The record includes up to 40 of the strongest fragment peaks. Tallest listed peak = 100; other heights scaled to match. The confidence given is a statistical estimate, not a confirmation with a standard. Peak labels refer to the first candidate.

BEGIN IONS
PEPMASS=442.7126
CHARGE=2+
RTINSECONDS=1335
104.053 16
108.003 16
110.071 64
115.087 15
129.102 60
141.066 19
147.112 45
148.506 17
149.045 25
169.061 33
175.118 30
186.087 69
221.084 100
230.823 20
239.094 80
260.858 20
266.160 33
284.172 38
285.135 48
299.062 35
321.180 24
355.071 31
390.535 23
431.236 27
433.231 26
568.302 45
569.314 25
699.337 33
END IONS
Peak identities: 147.112 (y1); 284.172 (y2); 431.236 (y3); 568.302 (y4); 699.337 (y5); 186.087 (b2); 129.102 (y1-18); 266.160 (y2-18); 169.061 (b2-17); 104.053 (imm M); 110.071 (imm H)
Putative IDs:
* ANMHFHK, 99%
PTMs: none
Explained intensity: 46%
Bond coverage: 5 of 6
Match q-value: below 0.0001
Protein match: GRAM domain-containing protein 2B (GRAMD2B, Q96HH9)
Neutral mass: 883.411 Da
Stretches of unproven order: A1-N2

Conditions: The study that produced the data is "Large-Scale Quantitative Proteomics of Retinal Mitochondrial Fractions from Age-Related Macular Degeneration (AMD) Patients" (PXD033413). Sample source (organism): Homo sapiens. Sample conditions: material: retinal pigment epithelium, organelle-enriched fraction; clinical group: no AMD (Minnesota Grading System stage 1). Protein cleavage by trypsin. MS instrument: Orbitrap Fusion Lumos.